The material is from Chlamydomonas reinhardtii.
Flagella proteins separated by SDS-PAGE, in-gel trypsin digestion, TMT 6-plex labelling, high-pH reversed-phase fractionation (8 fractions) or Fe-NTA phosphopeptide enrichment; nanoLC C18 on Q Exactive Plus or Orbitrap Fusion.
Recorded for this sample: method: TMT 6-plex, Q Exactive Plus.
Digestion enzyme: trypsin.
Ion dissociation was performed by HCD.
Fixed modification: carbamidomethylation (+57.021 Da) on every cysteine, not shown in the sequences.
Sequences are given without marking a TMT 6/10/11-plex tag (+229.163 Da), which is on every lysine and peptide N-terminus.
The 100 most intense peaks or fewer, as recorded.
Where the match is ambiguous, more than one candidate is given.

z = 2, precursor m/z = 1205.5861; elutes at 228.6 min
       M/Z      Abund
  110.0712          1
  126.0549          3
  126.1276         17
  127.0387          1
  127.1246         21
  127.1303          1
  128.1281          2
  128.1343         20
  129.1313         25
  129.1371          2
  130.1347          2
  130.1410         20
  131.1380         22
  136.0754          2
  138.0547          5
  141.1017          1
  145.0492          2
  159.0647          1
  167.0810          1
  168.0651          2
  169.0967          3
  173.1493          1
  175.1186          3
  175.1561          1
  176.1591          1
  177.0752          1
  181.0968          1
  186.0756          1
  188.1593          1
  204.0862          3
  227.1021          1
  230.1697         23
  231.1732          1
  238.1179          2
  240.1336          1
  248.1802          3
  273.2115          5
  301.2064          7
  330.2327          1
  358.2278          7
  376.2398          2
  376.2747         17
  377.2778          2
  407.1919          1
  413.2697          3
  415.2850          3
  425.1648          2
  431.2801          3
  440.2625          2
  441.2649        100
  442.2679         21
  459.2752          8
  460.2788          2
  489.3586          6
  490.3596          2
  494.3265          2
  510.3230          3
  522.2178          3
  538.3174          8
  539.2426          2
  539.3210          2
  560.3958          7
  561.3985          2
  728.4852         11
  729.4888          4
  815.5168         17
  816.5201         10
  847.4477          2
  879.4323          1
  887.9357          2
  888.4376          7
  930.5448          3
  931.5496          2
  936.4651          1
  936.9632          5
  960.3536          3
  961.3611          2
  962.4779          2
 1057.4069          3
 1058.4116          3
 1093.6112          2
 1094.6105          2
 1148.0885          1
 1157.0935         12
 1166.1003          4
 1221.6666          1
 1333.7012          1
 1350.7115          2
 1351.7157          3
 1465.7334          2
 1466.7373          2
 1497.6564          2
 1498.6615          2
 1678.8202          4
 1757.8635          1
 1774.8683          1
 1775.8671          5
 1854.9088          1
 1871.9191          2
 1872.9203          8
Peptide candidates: {"AGT(+79.97)PPPDDEQYDSPAALK": "99%"}
Modifications: phosphorylation on T3
Formula: C97[13C]8H163N22[15N]2O38P
Monoisotopic mass: 2409.1507 Da
Mass error: +2.9 ppm
Share of listed intensity explained: 77%
Protein: Central pair complex 1 (CPC1, Q6J4H1)
Location: 1731-1748
Organism: Chlamydomonas reinhardtii
Measured neutral mass: 2409.158 Da
Residues whose order the peaks leave open: P5-D7, P14-A15
Peak labels:
y1+: 376.2747
y2+: 489.3586
y3+: 560.3958
y5+: 728.4852
y6+: 815.5168
y7+: 930.5448
y8+: 1093.6112
y9+: 1221.6666
y10+: 1350.7115
y11+: 1465.7334
y14+: 1774.8683
y14++: 887.9357
y15+: 1871.9191
y15++: 936.4651
b1+: 301.2064
b2+: 358.2278
b3+: 539.2426
y15-NH3+: 1854.9088
b3-H3PO4+: 441.2649
b4-H3PO4+: 538.3174
b7-H3PO4+: 847.4477
b8-H3PO4+: 962.4779
b12-H3PO4+: 1497.6564
a1+: 273.2115
a2+: 330.2327
int PA-CO: 141.1017
int PA: 169.0967
int PAA: 240.1336
int PPPD: 407.1919
int PPDD: 425.1648
int PPPDD: 522.2178
Y immonium: 136.0754
cleaved tag: 230.1697
reporter ion: 126.1276
reporter ion: 127.1246
reporter ion: 127.1303
reporter ion: 128.1281
reporter ion: 128.1343
reporter ion: 129.1313
reporter ion: 129.1371
reporter ion: 130.1347
reporter ion: 130.1410
reporter ion: 131.1380
cleaved tag isotope: 231.1732
y1+ isotope: 377.2778
b3-H3PO4+ isotope: 442.2679
y2+ isotope: 490.3596
b4-H3PO4+ isotope: 539.3210
y3+ isotope: 561.3985
y5+ isotope: 729.4888
y6+ isotope: 816.5201
y7+ isotope: 931.5496
y8+ isotope: 1094.6105
y10+ isotope: 1351.7157
y11+ isotope: 1466.7373
b12-H3PO4+ isotope: 1498.6615